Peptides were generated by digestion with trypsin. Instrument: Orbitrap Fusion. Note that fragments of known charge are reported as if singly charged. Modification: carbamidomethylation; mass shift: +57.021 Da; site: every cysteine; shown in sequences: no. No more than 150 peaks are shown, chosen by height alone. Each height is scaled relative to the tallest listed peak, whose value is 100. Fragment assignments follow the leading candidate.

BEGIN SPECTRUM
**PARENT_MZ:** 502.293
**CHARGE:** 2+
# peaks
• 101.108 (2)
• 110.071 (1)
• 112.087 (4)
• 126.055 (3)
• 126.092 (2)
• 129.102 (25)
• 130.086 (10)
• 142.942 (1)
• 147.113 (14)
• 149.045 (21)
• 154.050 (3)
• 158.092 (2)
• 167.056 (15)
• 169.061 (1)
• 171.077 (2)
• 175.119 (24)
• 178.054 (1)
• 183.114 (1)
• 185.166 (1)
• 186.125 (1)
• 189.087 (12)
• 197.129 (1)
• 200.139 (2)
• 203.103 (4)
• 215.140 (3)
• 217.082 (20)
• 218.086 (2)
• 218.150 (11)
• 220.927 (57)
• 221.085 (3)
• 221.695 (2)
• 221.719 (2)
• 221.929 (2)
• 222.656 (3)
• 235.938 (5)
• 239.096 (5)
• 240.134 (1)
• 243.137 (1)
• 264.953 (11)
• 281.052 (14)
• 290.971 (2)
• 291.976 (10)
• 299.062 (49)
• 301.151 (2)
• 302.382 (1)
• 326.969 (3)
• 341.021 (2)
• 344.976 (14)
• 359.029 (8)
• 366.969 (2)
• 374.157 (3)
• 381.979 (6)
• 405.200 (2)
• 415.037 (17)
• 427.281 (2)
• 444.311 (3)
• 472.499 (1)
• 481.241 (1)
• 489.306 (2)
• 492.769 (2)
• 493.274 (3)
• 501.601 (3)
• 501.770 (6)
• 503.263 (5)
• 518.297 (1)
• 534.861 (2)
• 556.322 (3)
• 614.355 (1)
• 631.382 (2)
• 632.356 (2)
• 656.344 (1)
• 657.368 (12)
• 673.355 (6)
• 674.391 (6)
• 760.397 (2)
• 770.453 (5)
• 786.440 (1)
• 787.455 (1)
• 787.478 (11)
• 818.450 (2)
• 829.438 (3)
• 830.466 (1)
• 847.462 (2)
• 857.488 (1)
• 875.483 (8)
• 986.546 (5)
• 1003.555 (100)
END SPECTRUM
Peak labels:
y1 +K 147.113
y2 +A 218.150
y5 +SAI 489.306
y8 +DTL 818.450
y9 +G 875.483
b2 +KG 186.125
b3 +D 301.151
b7 673.355
b8 +I 786.440
b9 +A 857.488
y1-H2O 129.102
y1-NH3 130.086
y2-H2O 200.139
a1 101.108
Call: KGDTLSAIAK
P(correct): 0.90
Next best: none in contention
Molecular formula: C43H78N12O15
Monoisotopic mass: 1002.5710 Da
Matched intensity: 14%
Bond coverage: 7 of 9
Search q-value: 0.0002
Measured neutral mass: 1002.571 Da